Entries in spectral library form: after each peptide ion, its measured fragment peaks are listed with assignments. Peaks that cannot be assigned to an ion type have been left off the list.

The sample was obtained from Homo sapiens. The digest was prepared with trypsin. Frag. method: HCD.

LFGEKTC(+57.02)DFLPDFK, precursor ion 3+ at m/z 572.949
102.055  6 (imm E)
120.081  100 (imm F)
129.102  70 (y1-18)
130.086  13 (y1-17)
147.112  22 (y1)
185.092  3 (int(PD-28))
205.097  3 (int(FG))
213.086  18 (int(PD))
233.164  38 (a2)
240.133  7 (int(EK-18))
258.143  3 (int(EK))
261.159  5 (b2)
276.170  6 (y2-18)
294.180  47 (y2)
360.155  6 (int(PDF))
377.110  4 (int(TC(+57.02)D))
409.207  5 (y3)
416.213  4 (int(GEKT))
423.131  5 (int(C(+57.02)DF))
488.249  4 (y4-18)
506.260  41 (y4)
619.343  4 (y5)
766.410  4 (y6)
951.419  5 (b8)
1041.461  5 (y8)
1142.515  6 (y9)
Chance of being right: 0.99

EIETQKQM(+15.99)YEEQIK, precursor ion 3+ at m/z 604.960
101.071  16 (imm Q)
102.056  27 (a1)
129.102  100 (y1-18)
130.086  19 (y1-17)
136.076  38 (imm Y)
147.113  28 (y1)
215.139  38 (a2)
225.122  8 (b2-18)
243.135  4 (b2)
260.196  8 (y2)
517.297  6 (y4)
606.799  6 (y9^2)
646.344  5 (y5)
662.317  5 (y10-17^2)
809.406  13 (y6)
892.442  4 (y7-64)
956.434  4 (y7)
Chance of being right: 0.99

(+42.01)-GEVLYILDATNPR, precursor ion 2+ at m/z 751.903
136.077  3 (imm Y)
175.120  3 (y1)
229.083  21 (b2)
249.161  5 (int(LY-28))
255.148  5 (y2-17)
272.173  33 (y2)
277.155  5 (int(LY))
300.157  25 (a3)
310.144  1 (b3-18)
328.152  100 (b3)
369.191  2 (y3-17)
386.216  18 (y3)
423.227  2 (b4-18)
441.236  93 (b4)
487.264  11 (y4)
505.268  2 (int(EVLY))
558.301  28 (y5)
604.300  38 (b5)
655.321  2 (y6-18)
656.309  2 (y6-17)
673.330  40 (y6)
717.390  17 (b6)
786.414  58 (y7)
899.499  41 (y8)
1062.563  54 (y9)
1175.646  18 (y10)
Chance of being right: 0.99

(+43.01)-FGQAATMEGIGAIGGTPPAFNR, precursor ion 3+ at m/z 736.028
163.086  32 (a1)
171.113  3 (int(GI))
175.119  3 (y1)
186.087  4 (int(GQ))
191.081  27 (b1)
248.103  7 (b2)
257.124  6 (int(GQA))
289.161  4 (y2)
299.171  4 (int(GIGA))
302.663  4 (y5^2)
333.155  19 (int(AFN))
351.190  32 (y6^2)
376.161  24 (b3)
430.173  3 (b4-17)
436.230  4 (y3)
447.198  39 (b4)
449.730  3 (y9-18^2)
507.270  3 (y4)
518.235  11 (b5)
601.272  8 (b6-18)
604.321  15 (y5)
619.283  7 (b6)
684.350  5 (y6-17)
701.373  90 (y6)
732.318  8 (b7-18)
802.416  12 (y7)
841.427  5 (y8-18)
859.440  33 (y8)
898.452  22 (y9-18)
916.463  100 (y9)
936.387  4 (b9)
1011.536  6 (y10-18)
1029.547  19 (y10)
1100.581  6 (y11)
1139.593  8 (y12-18)
1157.605  21 (y12)
1327.709  4 (y14)
Chance of being right: 0.99

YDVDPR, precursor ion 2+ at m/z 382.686
136.078  48 (imm Y)
158.095  2 (y1-17)
175.121  13 (y1)
187.111  2 (int(DV-28))
215.106  2 (int(DV))
251.106  12 (a2)
254.164  2 (y2-18)
255.149  5 (y2-17)
272.175  100 (y2)
279.102  13 (b2)
387.204  1 (y3)
486.275  3 (y4)
601.302  10 (y5)
Chance of being right: 0.99